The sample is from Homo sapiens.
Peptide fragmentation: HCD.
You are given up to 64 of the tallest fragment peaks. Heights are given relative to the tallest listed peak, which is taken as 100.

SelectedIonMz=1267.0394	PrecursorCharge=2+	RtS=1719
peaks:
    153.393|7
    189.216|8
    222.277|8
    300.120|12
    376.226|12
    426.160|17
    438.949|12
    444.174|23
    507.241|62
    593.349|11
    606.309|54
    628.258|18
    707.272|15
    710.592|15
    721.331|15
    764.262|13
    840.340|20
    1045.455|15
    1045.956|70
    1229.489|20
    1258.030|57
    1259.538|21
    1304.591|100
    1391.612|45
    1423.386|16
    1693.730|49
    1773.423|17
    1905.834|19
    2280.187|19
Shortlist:
- PDSGSPSPDSGSASPVEEEDVGSSEK	90%
Mass error: +0.8 ppm
Matched intensity: 68%
Protein: Tripartite motif-containing protein 16 (TRIM16, O95361)
Precursor neutral mass: 2532.064 Da
Fragment annotation: 507.24 -> y5 | 606.31 -> y6 | 721.33 -> y7 | 1304.59 -> y12 | 1391.61 -> y13 | 1693.73 -> y17 | 1905.83 -> y19 | 1045.46 -> y21²⁺ | 300.12 -> b3 | 444.17 -> b5 | 628.26 -> b7 | 840.34 -> b9 | 1229.49 -> b14 | 426.16 -> b5-H2O | 1258.03 -> precursor-H2O²⁺